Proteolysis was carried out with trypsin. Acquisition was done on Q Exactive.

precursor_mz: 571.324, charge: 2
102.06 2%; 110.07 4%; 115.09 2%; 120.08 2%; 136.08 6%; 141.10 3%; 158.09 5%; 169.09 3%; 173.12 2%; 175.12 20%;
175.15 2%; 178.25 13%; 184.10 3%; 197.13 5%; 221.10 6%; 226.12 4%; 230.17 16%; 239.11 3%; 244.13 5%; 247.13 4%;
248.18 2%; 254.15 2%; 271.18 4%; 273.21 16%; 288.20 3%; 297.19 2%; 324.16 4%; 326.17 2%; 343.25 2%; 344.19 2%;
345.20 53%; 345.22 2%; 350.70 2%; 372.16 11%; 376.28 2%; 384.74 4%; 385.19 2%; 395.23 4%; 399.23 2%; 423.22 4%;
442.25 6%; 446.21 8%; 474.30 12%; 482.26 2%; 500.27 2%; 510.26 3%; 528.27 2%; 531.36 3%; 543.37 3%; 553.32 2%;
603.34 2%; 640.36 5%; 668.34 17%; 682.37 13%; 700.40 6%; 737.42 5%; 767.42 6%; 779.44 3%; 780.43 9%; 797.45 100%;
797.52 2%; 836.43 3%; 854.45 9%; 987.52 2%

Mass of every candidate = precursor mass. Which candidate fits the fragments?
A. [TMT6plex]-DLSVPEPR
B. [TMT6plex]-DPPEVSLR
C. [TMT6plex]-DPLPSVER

B.

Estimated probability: 99%
Annotated peaks:
| m/z | ion |
|---|---|
| 102.06 | Imm-E |
| 158.09 | y1-NH3+ |
| 175.12 | y1+ |
| 230.17 | whole tag |
| 271.18 | y2-NH3+ |
| 288.20 | y2+ |
| 324.16 | internal-PPE |
| 326.17 | internal-PEV |
| 345.20 | b1+ |
| 350.70 | y6++ |
| 399.23 | y7++ |
| 423.22 | internal-PPEV |
| 442.25 | b2+ |
| 474.30 | y4+ |
| 510.26 | internal-PPEVS |
| 603.34 | y5+ |
| 668.34 | b4+ |
| 700.40 | y6+ |
| 767.42 | b5+ |
| 779.44 | y7-H2O+ |
| 780.43 | y7-NH3+ |
| 797.45 | y7+ |
| 836.43 | b6-H2O+ |
| 854.45 | b6+ |